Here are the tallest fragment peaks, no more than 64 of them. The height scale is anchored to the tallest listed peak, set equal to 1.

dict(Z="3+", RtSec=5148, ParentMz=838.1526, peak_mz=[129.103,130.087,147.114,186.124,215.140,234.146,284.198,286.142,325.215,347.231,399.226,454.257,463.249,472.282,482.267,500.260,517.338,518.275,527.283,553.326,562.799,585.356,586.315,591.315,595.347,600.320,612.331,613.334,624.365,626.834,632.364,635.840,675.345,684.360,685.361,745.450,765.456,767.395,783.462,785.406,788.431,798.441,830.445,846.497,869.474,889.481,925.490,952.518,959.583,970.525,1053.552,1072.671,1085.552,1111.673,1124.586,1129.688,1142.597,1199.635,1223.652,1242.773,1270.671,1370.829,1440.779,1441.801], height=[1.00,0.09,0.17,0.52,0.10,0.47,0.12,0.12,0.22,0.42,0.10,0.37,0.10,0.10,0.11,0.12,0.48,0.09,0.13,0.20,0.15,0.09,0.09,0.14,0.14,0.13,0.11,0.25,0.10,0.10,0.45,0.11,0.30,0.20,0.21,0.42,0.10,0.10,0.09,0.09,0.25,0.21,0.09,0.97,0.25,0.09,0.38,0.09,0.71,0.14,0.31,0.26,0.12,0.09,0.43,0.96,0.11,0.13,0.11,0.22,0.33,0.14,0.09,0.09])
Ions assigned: y1 = 147.114; y2 = 234.146; y3 = 347.231; y5 = 517.338; y6 = 632.364; y7 = 745.450; y8 = 846.497; y9 = 959.583; y10 = 1072.671; y11 = 1129.688; y12 = 1242.773; y14 = 1370.829; b2 = 186.124; b7 = 685.361; b8 = 798.441; b9 = 869.474; b10 = 970.525; b13 = 1199.635; b13^2 = 600.320; b14 = 1270.671; b14^2 = 635.840; b16 = 1440.779; y1-H2O = 129.103; y1-NH3 = 130.087; y11-H2O = 1111.673; b10-H2O = 952.518; b11-H2O^2 = 527.283; b12-H2O^2 = 562.799; b13-H2O^2 = 591.315; b14-H2O^2 = 626.834; internal LT = 215.140; internal VLA = 284.198; internal LDG = 286.142; internal LDGI = 399.226
Peptide candidates: {"GKPN(+0.98)STVLATTAGALGLLTLDGIISK": "90%"}
Chemical formula: C111H194N28O37 | Monoisotopic mass: 2511.4160 Da | Precursor error: +8.0 ppm | Explained intensity: 67% | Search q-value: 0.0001 | From protein: Mitochondrial outer membrane protein OM14 (OM14, P38325) | Protein positions: 100-125 | Taxon: Saccharomyces cerevisiae | Order taken from the database: G1-K2, P3-V7, T11-A12, G22-I23

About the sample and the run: In terms of species, the sample is from Saccharomyces cerevisiae. The peptides come from proteins digested with trypsin. Precursor fragmentation: HCD.